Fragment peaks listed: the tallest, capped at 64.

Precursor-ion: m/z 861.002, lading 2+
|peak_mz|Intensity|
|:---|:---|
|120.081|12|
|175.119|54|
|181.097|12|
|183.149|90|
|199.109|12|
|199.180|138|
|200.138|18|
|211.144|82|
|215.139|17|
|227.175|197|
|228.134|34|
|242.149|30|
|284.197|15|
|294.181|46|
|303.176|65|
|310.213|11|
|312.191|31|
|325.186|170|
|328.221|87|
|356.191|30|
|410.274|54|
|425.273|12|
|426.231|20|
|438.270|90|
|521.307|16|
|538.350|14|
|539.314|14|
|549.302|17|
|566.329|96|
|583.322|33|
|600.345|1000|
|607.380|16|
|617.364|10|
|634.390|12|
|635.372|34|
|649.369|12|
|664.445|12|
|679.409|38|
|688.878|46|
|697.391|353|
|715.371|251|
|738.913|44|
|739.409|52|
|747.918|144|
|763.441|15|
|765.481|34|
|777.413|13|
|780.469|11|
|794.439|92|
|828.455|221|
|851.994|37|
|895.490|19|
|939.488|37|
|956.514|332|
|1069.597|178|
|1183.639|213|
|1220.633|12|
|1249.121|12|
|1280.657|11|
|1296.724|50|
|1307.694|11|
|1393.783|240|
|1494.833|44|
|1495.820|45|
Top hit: LLTPLNLQIDPSIQR
Certainty: very strong, 99%
Close rivals: nothing close
Share of listed intensity explained: 92%
Ions assigned:
mz,ion
175.12,y_1
181.10,int. TP-H2O
183.15,int. PL-CO
199.11,int. TP
199.18,a_2
200.14,int. LN-CO
211.14,int. PL
215.14,int. LT
227.18,b_2
228.13,int. LN
242.15,int. LQ
294.18,int. LTP-H2O
303.18,y_2
310.21,b_3-H2O
312.19,int. LTP
325.19,int. PLN
328.22,b_3
356.19,int. NLQ
425.27,b_4
426.23,int. TPLN
438.27,int. PLNL
566.33,int. PLNLQ
583.32,y_5-NH3
600.35,y_5
634.39,b_6-H2O
635.37,b_6-NH3
679.41,int. PLNLQI
688.88,y_12-NH3^2
697.39,y_12^2
715.37,y_6
738.91,y_13-H2O^2
739.41,y_13-NH3^2
747.92,y_13^2
765.48,b_7
828.46,y_7
851.99,precursor-H2O^2
939.49,y_8-NH3
956.51,y_8
1069.60,y_9
1183.64,y_10
1296.72,y_11
1393.78,y_12
1494.83,y_13

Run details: Species of origin: Homo sapiens. Conditions of this sample: method: label-free. Fragmentation method: HCD.